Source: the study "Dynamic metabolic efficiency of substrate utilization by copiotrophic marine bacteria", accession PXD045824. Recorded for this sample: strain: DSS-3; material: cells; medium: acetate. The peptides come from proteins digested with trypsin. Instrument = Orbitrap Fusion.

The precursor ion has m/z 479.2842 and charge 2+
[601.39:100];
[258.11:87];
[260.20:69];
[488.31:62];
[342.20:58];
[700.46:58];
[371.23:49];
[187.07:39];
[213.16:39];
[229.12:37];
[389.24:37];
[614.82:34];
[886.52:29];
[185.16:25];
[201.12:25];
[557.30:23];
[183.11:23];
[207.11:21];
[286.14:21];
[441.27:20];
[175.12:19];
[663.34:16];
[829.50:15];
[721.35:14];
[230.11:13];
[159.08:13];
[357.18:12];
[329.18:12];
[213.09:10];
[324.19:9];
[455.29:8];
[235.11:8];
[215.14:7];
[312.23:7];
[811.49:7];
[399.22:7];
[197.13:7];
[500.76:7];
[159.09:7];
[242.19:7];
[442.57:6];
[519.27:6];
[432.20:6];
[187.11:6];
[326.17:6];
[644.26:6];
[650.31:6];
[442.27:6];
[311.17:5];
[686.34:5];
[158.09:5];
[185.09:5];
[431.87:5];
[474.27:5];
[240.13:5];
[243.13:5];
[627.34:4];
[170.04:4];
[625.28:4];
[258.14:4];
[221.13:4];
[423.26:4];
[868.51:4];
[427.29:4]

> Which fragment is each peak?
159.08: GE-CO internal
185.16: VL-CO internal
187.07: GE internal
201.12: EV-CO internal
213.16: VL internal
215.14: EI-CO internal
229.12: EV internal
230.11: a3
242.19: y2-H2O
243.13: EI internal
258.11: b3
260.20: y2
286.14: GEV internal
312.23: VLV internal
324.19: EVL-H2O internal
329.18: a4
342.20: EVL internal
357.18: b4
371.23: y3-H2O
389.24: y3
399.22: GEVL internal
441.27: EVLV internal
455.29: LVEI internal
488.31: y4
601.39: y5
700.46: y6
811.49: y7-H2O
829.50: y7
868.51: y8-H2O
886.52: y8

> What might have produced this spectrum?
AGEVLVEIK (confident)

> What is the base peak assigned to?
It is y5 at m/z 601.39: the last 5 residues (LVEIK), charge 1+.

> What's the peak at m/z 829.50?
m/z 829.50 is y7: the last 7 residues (EVLVEIK), charge 1+.

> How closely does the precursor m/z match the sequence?
Using the theoretical m/z of 479.2844, one obtains an error of -0.4 ppm.

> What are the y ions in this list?
y2, y3, y4, y5, y6, y7 and y8.